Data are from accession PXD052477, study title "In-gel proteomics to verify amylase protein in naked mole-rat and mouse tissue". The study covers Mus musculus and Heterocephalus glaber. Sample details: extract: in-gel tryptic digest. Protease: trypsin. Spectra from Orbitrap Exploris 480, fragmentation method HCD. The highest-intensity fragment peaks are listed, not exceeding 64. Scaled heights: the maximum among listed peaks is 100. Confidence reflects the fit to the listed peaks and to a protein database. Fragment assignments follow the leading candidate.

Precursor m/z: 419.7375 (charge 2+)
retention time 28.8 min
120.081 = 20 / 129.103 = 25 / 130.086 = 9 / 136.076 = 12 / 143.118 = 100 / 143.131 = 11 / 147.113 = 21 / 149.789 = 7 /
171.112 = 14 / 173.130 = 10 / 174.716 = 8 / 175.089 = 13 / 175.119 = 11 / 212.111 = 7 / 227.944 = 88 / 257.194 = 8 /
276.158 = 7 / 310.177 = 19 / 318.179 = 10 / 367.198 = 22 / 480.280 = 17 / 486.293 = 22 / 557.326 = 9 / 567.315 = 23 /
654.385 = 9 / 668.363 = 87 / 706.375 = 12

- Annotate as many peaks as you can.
  147.11 y1 +K | 310.18 y2 +Y | 367.20 y3 +G | 480.28 y4 +L | 567.32 y5 +S | 668.36 y6 +T | 171.11 b2 +GI | 129.10 y1-H2O | 130.09 y1-NH3 | 143.12 a2 | 136.08 immonium Y

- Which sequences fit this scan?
  GITSLGYK
Probability: 0.99

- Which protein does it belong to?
  Alpha-aminoadipic semialdehyde synthase, mitochondrial (Aass, G5AZE2, Heterocephalus glaber), residues 49 to 56.

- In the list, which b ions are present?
  b2.